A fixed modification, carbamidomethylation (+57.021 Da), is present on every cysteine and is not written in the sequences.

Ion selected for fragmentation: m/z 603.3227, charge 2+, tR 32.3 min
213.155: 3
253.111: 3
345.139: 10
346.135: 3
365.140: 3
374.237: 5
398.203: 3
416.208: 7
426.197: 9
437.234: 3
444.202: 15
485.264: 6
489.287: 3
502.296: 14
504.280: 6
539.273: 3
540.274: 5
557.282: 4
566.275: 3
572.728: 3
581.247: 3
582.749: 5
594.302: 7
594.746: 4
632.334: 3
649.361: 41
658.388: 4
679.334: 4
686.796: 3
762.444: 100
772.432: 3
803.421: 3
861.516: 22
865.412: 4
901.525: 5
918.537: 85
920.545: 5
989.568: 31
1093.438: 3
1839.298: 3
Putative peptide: DTAGVLFQLNK
Reliability: very high, 99%
Modified residues: none
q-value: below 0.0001
Protein's organism: Periconia digitata
Fragment annotation: 345.139: b4, 374.237: y3, 416.208: a5, 426.197: b5-18, 444.202: b5, 485.264: y4-17, 502.296: y4, 539.273: b6-18, 557.282: b6, 632.334: y5-17, 649.361: y5, 762.444: y6, 861.516: y7, 901.525: y8-17, 918.537: y8, 989.568: y9

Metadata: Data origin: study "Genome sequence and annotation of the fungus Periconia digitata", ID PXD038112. Origin (species): Periconia digitata. Conditions of this sample: strain: Y3 (CNCM I-4278); material: mycelium. The enzyme used for digestion was trypsin. Instrument | timsTOF Pro.